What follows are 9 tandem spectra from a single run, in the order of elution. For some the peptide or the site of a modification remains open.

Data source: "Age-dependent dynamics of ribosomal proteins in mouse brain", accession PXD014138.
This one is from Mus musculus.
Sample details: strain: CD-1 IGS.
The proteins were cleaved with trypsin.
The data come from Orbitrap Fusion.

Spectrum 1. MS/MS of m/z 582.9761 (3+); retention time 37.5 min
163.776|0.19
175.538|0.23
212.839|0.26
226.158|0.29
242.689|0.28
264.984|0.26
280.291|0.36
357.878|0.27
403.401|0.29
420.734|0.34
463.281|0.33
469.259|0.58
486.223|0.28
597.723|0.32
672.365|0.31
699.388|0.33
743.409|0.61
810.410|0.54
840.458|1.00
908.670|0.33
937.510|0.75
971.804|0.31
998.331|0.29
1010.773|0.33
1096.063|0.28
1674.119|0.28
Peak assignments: 672.365 (y6) | 743.409 (y7 +A) | 840.458 (y8 +P) | 420.734 (y8^2) | 937.510 (y9 +P) | 469.259 (y9^2) | 226.158 (b2 +KP) | 810.410 (b7)
Proposed peptide: KPQAQEQPPASPEALR (confidence 90%)
Chemical formula: C75H123N23O25

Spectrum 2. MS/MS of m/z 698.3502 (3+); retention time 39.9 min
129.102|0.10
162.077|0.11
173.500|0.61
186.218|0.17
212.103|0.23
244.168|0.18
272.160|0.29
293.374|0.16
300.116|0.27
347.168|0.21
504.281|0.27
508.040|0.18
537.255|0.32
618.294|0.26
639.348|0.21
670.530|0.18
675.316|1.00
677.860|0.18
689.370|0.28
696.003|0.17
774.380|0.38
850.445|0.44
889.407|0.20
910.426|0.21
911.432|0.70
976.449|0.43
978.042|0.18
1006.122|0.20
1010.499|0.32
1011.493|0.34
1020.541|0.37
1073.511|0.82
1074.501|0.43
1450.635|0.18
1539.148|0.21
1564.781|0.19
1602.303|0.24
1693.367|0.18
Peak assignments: 618.294 (y7) | 675.316 (y8 +G) | 774.380 (y9 +V) | 889.407 (y10 +D) | 976.449 (y11 +S) | 1073.511 (y12 +P) | 537.255 (y12^2) | 639.348 (b7) | 850.445 (b9 +PN) | 1020.541 (b11 +VA)
Proposed peptide: IKTD[-18.0106]GAAPNVAPSDVGGGGGTNR (confidence 30%) or IKT[-18.0106]DGAAPNVAPSDVGGGGGTNR (confidence 10%)
Positional isomers that this scan does not fully resolve.

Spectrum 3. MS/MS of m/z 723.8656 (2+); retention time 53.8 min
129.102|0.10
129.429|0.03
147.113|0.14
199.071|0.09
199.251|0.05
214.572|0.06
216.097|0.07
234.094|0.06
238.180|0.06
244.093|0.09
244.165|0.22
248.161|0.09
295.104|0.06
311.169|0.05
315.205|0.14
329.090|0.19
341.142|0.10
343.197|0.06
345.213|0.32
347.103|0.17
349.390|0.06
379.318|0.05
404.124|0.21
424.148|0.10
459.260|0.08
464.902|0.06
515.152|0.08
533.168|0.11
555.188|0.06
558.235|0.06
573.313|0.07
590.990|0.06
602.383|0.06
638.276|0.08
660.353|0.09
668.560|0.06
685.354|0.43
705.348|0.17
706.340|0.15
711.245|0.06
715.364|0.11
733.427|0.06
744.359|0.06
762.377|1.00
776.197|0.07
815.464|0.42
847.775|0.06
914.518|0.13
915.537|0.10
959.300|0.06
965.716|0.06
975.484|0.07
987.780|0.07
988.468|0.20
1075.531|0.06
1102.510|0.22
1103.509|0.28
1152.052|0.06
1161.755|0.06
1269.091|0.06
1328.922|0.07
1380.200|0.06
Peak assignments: 147.113 (y1 +K) | 248.161 (y2 +T) | 345.213 (y3 +P) | 459.260 (y4 +N) | 685.354 (y6 +PE) | 762.377 (b6) | 988.468 (b8 +PE) | 1102.510 (b9 +N) | 129.102 (y1-H2O) | 744.359 (b6-H2O) | 715.364 (prec-NH3^2) | 1103.509 (b9 13C)
Proposed peptide: [+27.9949]-VRYSLDPENPTK (confidence 30%)

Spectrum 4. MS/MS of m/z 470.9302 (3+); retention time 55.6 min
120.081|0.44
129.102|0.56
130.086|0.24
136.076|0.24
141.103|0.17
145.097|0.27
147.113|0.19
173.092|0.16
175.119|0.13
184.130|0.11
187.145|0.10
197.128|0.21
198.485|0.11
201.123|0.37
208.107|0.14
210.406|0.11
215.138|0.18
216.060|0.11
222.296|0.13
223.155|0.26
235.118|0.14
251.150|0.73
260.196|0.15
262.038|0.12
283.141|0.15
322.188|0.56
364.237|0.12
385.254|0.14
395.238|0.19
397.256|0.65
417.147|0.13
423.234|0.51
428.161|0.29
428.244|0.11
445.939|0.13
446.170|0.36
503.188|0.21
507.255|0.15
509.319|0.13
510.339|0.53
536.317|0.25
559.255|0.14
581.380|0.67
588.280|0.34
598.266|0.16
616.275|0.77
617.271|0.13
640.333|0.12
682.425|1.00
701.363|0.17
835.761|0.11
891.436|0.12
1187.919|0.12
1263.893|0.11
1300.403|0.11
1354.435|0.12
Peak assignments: 147.113 (y1 +K) | 260.196 (y2 +I) | 397.256 (y3 +H) | 510.339 (y4 +L) | 581.380 (y5 +A) | 682.425 (y6 +T) | 446.170 (b3 +[+27.9949]-C[+57.0215]KE) | 559.255 (b4 +L) | 616.275 (b5 +G) | 129.102 (y1-H2O) | 130.086 (y1-NH3) | 428.161 (b3-H2O) | 598.266 (b5-H2O) | 588.280 (a5) | 322.188 (internal ALH) | 364.237 (internal LHI) | 423.234 (internal TALH)
Proposed peptide: [+27.9949]-C[+57.0215]KELGITALHIK (confidence 90%)
Chemical formula: C62H107N17O18S

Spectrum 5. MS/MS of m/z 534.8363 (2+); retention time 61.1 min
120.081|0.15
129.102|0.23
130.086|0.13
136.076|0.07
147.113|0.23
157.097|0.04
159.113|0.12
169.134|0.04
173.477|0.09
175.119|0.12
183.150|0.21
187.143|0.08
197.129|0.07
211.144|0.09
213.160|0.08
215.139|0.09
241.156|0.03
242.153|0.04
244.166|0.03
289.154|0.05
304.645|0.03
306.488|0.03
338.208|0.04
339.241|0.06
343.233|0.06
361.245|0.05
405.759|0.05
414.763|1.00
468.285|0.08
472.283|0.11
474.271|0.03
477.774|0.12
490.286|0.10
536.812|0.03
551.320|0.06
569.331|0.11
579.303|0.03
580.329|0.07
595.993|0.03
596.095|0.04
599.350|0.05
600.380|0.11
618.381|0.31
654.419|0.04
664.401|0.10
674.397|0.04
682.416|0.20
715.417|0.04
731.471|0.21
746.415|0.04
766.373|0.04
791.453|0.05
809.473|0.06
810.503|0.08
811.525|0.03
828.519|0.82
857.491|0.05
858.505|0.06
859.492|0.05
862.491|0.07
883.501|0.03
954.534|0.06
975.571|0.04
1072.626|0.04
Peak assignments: 147.113 (y1 +K) | 361.245 (y3 +TI) | 490.286 (y4 +E) | 618.381 (y5 +K) | 731.471 (y6 +L) | 828.519 (y7 +P) | 414.763 (y7^2) | 241.156 (b2 +[+27.9949]-LV) | 338.208 (b3 +P) | 809.473 (b7) | 129.102 (y1-H2O) | 130.086 (y1-NH3) | 343.233 (y3-H2O) | 810.503 (y7-H2O) | 405.759 (y7-H2O^2) | 213.160 (a2) | 169.134 (internal VP-CO) | 183.150 (internal PL-CO) | 187.143 (internal TI-CO) | 197.129 (internal VP) | 211.144 (internal PL) | 215.139 (internal TI) | 339.241 (internal PLK) | 468.285 (internal PLKE) | 569.331 (internal PLKET) | 682.416 (internal PLKETI)
Proposed peptide: [+27.9949]-LVPLKETIK (confidence 85%)
Chemical formula: C50H89N11O14

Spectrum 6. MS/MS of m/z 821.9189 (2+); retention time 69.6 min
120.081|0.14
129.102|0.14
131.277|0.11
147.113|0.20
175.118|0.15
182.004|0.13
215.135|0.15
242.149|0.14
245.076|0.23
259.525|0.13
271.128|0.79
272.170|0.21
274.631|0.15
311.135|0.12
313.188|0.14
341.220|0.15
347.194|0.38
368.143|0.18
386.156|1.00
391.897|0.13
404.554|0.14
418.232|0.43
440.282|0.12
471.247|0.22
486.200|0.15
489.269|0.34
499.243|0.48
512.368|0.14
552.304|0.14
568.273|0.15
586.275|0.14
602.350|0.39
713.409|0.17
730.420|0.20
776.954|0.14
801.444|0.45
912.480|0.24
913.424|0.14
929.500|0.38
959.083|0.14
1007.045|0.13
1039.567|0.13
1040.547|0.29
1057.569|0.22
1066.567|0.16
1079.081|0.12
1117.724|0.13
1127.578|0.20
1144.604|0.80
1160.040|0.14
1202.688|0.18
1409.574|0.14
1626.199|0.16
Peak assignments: 147.113 (y1 +K) | 347.194 (y3 +AE) | 418.232 (y4 +A) | 489.269 (y5 +A) | 602.350 (y6 +L) | 730.420 (y7 +Q) | 801.444 (y8 +A) | 929.500 (y9 +Q) | 1057.569 (y10 +Q) | 1144.604 (y11 +S) | 271.128 (b2 +[+27.9949]-IE) | 386.156 (b3 +D) | 499.243 (b4 +L) | 586.275 (b5 +S) | 913.424 (b8 +QQA) | 129.102 (y1-H2O) | 471.247 (y5-H2O) | 912.480 (y9-NH3) | 1039.567 (y10-H2O) | 1040.547 (y10-NH3) | 1127.578 (y11-NH3) | 368.143 (b3-H2O) | 242.149 (internal QL) | 245.076 (internal ED) | 313.188 (internal AQL)
Proposed peptide: [+27.9949]-IEDLSQQAQLAAAEK (confidence 85%)
Chemical formula: C69H115N19O27

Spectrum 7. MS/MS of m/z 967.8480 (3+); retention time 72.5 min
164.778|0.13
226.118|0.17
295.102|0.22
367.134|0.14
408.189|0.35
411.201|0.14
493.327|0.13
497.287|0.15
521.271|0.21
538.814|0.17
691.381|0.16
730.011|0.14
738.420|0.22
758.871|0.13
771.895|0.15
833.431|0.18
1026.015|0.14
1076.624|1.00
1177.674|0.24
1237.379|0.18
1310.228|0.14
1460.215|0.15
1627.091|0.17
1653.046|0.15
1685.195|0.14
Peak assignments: 497.287 (y5) | 738.420 (y7 +LQ) | 1076.624 (y11) | 538.814 (y11^2) | 1177.674 (y12 +T) | 295.102 (b2 +[+27.9949]-HE) | 408.189 (b3 +L) | 521.271 (b4 +L) | 691.381 (b6 +LG) | 1026.015 (b23^2) | 226.118 (internal PQ) | 411.201 (internal GPQQ)
Proposed peptide: [+27.9949]-HELLLGAAGAGPGAGPQQATPGALLQAGPPR (confidence 40%)

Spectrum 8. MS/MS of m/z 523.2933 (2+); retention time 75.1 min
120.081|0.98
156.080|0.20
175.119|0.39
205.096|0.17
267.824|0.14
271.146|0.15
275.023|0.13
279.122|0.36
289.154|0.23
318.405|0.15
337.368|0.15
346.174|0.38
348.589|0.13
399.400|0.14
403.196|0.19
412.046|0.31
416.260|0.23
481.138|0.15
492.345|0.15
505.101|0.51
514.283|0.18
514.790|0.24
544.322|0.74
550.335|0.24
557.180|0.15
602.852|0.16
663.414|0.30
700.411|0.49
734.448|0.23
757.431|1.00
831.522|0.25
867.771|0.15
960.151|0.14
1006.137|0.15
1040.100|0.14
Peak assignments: 175.119 (y1 +R) | 416.260 (y3 +QL) | 544.322 (y4 +Q) | 700.411 (y6 +GV) | 757.431 (y7 +G) | 289.154 (b2 +[+27.9949]-IF) | 346.174 (b3 +G) | 403.196 (b4 +G) | 271.146 (b2-H2O) | 514.283 (prec-H2O^2) | 205.096 (internal FG) | 120.081 (Imm-F)
Proposed peptide: [+27.9949]-IFGGVQQLR (confidence 90%)
Chemical formula: C47H76N14O13

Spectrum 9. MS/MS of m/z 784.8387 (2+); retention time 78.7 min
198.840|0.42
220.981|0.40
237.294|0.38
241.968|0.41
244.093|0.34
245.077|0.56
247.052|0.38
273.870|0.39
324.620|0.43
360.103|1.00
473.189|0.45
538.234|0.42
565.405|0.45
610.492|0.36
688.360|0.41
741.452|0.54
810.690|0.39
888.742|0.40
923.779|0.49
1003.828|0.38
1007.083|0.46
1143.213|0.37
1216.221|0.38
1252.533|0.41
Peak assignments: no ion series assigned
Proposed peptide: no peptide assigned